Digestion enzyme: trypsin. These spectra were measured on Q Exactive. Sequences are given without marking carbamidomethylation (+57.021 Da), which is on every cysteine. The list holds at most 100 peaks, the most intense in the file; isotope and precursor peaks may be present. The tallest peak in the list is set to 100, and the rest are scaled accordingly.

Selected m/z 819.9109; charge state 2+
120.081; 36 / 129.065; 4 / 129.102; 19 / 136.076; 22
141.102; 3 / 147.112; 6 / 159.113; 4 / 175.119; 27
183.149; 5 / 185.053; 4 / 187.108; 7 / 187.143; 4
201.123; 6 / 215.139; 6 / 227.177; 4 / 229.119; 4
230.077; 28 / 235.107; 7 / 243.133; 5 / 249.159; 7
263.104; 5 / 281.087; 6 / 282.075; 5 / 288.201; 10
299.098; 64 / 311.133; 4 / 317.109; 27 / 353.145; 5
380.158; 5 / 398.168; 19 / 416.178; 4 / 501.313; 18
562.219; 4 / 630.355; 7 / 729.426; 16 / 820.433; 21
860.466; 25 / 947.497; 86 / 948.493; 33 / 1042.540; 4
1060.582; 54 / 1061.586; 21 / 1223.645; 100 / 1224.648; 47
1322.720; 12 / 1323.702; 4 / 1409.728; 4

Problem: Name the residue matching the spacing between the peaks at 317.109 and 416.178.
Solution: gap=99.069; residue=valine (V); residue mass=99.068

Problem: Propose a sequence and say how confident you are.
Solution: DNSVYLSMVENVLR 0.99

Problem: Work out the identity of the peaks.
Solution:
136.076  imm. Y
159.113  int. SV-CO
175.119  y1
187.108  int. SV
201.123  int. LS
229.119  int. VE
230.077  b2
288.201  y2
299.098  b3-H2O
317.109  b3
398.168  b4-H2O
416.178  b4
501.313  y4
562.219  b5-NH3
630.355  y5
729.426  y6
860.466  y7
947.497  y8
948.493  y8 isotope
1060.582  y9
1061.586  y9 isotope
1223.645  y10
1224.648  y10 isotope
1322.720  y11

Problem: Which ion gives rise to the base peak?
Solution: mz=1223.645; ion=y10; description=the last 10 residues (YLSMVENVLR), charge 1+

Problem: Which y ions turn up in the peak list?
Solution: y1, y2, y4, y5, y6, y7, y8, y9, y10 and y11.

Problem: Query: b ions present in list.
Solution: b2, b3 and b4.